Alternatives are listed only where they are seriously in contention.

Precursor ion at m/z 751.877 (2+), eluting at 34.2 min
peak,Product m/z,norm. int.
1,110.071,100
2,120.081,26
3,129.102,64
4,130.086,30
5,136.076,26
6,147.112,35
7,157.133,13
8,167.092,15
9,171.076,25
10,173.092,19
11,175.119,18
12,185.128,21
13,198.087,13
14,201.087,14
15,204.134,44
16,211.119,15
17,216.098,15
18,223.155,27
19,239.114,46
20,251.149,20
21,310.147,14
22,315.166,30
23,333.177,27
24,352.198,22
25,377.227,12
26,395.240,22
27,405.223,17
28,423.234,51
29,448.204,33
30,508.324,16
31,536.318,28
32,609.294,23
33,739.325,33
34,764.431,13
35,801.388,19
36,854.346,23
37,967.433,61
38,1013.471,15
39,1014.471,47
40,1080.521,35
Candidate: IATHILDYQDEGK - confident
PTMs: none
Elemental formula: C66H103N17O23
Calculated monoisotopic mass: 1501.7413 Da
Explained intensity: 79%
Bond coverage: 10 of 12
Protein match: Energy-dependent translational throttle protein EttA (ettA, P0A9W4)
Identified fragments:
  147.112 y1
  204.134 y2
  333.177 y3
  448.204 y4
  739.325 y6
  854.346 y7
  967.433 y8
  1080.521 y9
  609.294 y10++
  185.128 b2
  423.234 b4
  536.318 b5
  764.431 b7
  129.102 y1-H2O
  130.086 y1-NH3
  315.166 y3-H2O
  405.223 b4-H2O
  157.133 a2
  395.240 a4
  508.324 a5
  173.092 int. AT
  211.119 int. TH-CO
  223.155 int. HI-CO
  239.114 int. TH
  251.149 int. HI
  352.198 int. THI
  110.071 Imm-H
  136.076 Imm-Y

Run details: The sample was prepared from Escherichia coli. Proteins were cut into peptides with trypsin. Recorded with HCD fragmentation (instrument: Q Exactive).